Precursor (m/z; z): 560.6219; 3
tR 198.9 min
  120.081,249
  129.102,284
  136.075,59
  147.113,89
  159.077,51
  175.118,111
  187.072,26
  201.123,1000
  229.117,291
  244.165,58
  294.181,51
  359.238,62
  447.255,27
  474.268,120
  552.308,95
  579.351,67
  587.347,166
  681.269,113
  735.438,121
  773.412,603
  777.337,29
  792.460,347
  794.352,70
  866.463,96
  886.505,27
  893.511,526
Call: QHWDNLLGELDLAR - 0.99
Formula: C74H114N22O23; Calculated mass: 1678.8427 Da; Mass error: +0.7 ppm; Backbone bonds with an ion: 7 of 13; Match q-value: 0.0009; Stretches of unproven order: Q1-N5, G8-E9, L12-A13
Peaks accounted for: 175.118 (y1), 294.181 (y5++), 359.238 (y3), 474.268 (y4), 587.347 (y5), 681.269 (b5), 773.412 (y7), 777.337 (b6-NH3), 794.352 (b6), 886.505 (y8)

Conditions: Species of origin: Pseudomonas putida KT2440. Experimental condition: strain: PaW85 (KT2440 isogenic); material: whole cells; genotype: rluA deletion; medium: M9 glucose + casamino acids; time: mid-log phase. The protein sample was treated with trypsin for digestion. Spectra from LTQ Orbitrap XL.